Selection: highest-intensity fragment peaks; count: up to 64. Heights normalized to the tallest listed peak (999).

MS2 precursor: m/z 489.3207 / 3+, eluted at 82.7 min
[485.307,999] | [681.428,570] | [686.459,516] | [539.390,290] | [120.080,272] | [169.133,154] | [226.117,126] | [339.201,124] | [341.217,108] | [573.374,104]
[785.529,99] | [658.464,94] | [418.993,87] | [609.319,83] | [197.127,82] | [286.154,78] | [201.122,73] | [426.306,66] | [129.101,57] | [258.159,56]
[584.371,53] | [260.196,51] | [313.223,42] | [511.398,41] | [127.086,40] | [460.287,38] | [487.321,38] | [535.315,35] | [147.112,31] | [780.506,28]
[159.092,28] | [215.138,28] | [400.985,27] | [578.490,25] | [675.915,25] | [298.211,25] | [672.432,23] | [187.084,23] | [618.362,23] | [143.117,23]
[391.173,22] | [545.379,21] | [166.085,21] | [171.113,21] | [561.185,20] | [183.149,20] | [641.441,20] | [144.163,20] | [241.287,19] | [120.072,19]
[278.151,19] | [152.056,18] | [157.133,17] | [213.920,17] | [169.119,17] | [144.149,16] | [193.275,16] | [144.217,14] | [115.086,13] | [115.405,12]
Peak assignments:
- 147.112: y1
- 260.196: y2
- 485.307: y4
- 584.371: y5
- 681.428: y6
- 341.217: y6(2+)
- 313.223: b3
- 426.306: b4
- 539.390: b5
- 686.459: b6
- 785.529: b7
- 129.101: y1-H2O
- 511.398: a5
- 658.464: a6
- 169.133: VP-CO internal
- 197.127: VP internal
- 226.117: PQ internal
- 298.211: AII internal
- 339.201: PQL internal
- 120.080: imm F
Ranking:
1. KAIIIFVPVPQLK	0.99
Mods: none
Chemical formula: C73H124N16O15
Calculated mass: 1464.9432 Da
Precursor mass error: -2.0 ppm
Bond coverage: 9 of 12
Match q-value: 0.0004
Protein match: Small ribosomal subunit protein eS7 (RPS7, P62081)
Position in protein: 58-70

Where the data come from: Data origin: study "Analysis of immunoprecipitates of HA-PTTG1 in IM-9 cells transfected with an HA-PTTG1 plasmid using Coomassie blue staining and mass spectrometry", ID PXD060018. Sampled organism(s): Homo sapiens. Sample conditions: strain: IM-9; material: cells; genotype: overexpression of HA-PTTG1; treatment: anti-HA immunoprecipitation (bait HA-PTTG1); extract: anti-HA agarose immunoprecipitate, SDS-PAGE gel bands. Protein digestion was performed with trypsin. Recorded with HCD fragmentation (instrument: LTQ Orbitrap).